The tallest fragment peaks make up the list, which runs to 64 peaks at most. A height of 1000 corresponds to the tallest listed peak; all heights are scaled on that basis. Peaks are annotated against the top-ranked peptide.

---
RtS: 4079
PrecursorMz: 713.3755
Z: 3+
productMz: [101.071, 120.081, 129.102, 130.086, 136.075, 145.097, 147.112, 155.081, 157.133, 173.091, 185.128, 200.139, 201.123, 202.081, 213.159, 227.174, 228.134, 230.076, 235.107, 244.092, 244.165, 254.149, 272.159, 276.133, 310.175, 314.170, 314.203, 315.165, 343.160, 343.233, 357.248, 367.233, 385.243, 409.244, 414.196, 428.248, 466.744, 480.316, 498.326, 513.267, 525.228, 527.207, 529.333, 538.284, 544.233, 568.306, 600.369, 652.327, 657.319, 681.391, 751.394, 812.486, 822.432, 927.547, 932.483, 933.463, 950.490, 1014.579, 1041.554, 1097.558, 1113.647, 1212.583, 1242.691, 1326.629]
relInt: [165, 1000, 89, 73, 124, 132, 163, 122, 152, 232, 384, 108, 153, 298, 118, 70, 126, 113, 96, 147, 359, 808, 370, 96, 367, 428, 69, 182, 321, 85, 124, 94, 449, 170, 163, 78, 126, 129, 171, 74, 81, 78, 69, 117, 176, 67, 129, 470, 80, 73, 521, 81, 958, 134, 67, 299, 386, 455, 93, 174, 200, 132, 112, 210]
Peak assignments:
y1: 147.112
y2: 310.175
y3: 409.244
y4: 538.284
y5: 652.327
y6: 751.394
y7: 822.432
y8: 950.490
y9: 1097.558
y10: 1212.583
y11: 1326.629
b8: 812.486
b10: 1041.554
y1-H2O: 129.102
y1-NH3: 130.086
y8-H2O: 932.483
y8-NH3: 933.463
y8-H2O²⁺: 466.744
b7-H2O: 681.391
internal-NI-CO: 200.139
internal-TV: 201.123
internal-ND-CO: 202.081
internal-VL: 213.159
internal-LL: 227.174
internal-NI: 228.134
internal-ND: 230.076
internal-NE: 244.092
internal-FQ: 276.133
internal-TVL: 314.203
internal-IND: 343.160
internal-AVNE: 414.196
immonium Q: 101.071
immonium F: 120.081
immonium Y: 136.075
Matches:
- TTVLLGNINDFQAVNEVYK	98%
Mods: none
Chemical formula: C96H152N24O31
Mass error: -0.4 ppm
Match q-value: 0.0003
From protein: 2-iminobutanoate/2-iminopropanoate deaminase-like isoform X2 (LOC116288938, A0A6P8HGF7)
Residues whose order the peaks leave open: T1-I8

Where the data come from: In terms of species, the sample is from Actinia fragacea. Sample conditions: extract: SDT buffer protein extract, trypsin digest. Proteins were subjected to digestion with trypsin. The instrument used was Q Exactive HF.